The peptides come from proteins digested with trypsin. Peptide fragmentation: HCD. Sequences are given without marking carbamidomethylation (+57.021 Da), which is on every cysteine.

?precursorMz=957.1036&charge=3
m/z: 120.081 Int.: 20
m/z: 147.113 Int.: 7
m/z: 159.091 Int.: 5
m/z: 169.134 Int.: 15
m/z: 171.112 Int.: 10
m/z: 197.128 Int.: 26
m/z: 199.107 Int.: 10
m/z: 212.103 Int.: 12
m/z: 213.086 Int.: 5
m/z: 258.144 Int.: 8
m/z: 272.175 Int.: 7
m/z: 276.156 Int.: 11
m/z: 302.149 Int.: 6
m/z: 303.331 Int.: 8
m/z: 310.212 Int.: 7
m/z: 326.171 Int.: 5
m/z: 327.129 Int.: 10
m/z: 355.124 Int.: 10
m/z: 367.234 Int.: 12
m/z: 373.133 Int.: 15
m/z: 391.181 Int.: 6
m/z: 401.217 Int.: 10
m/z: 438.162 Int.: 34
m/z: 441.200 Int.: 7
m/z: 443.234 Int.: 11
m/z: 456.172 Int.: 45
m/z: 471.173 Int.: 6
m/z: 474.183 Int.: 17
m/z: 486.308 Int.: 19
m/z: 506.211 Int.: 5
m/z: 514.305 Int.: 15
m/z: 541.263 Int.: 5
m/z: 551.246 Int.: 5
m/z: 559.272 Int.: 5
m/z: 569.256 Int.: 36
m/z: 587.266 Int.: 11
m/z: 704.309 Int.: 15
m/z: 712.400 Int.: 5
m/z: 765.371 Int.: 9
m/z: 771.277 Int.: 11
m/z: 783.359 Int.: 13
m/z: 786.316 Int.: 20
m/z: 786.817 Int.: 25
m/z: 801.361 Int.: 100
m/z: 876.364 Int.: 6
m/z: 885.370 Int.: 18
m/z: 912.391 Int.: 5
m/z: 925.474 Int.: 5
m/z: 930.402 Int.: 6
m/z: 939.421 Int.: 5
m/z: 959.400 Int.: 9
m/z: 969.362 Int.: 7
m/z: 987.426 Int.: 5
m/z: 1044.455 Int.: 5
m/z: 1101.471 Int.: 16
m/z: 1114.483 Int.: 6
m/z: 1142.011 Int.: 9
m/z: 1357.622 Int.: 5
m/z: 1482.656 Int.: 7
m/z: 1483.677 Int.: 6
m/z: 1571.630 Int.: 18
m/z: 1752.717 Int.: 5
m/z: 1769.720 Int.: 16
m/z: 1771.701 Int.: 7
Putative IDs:
* EDQTIPVIGFPTPDEEGNEPPTDDEK (0.99)
Modified residues: none
Chemical formula: C123H185N29O50
Matched intensity: 74%
Backbone bonds with an ion: 15 of 25
Peak annotations: 120.08: immonium F | 147.11: y1+ | 169.13: internal-PV-CO | 171.11: internal-IG | 197.13: internal-PV | 199.11: internal-PT | 213.09: internal-PD | 258.14: y2-H2O+ | 276.16: y2+ | 302.15: internal-GFP | 310.21: internal-IPV | 355.12: b3-H2O+ | 367.23: internal-PVIG | 373.13: b3+ | 391.18: y3+ | 456.17: b4-H2O+ | 471.17: internal-PDEE | 474.18: b4+ | 506.21: y4+ | 514.31: internal-PVIGF | 551.25: y10++ | 559.27: a5+ | 569.26: b5-H2O+ | 587.27: b5+ | 704.31: y6+ | 765.37: b7-H2O+ | 783.36: y7-H2O+ | 786.32: y14++ | 786.82: y14++ isotope | 801.36: y7+ | 876.36: y16-H2O++ | 885.37: y16++ | 912.39: y8-H2O+ | 930.40: y8+ | 987.43: y18++ | 1044.46: y9+ | 1101.47: y10+ | 1142.01: y21++ | 1571.63: y14+ | 1752.72: y16-NH3+ | 1769.72: y16+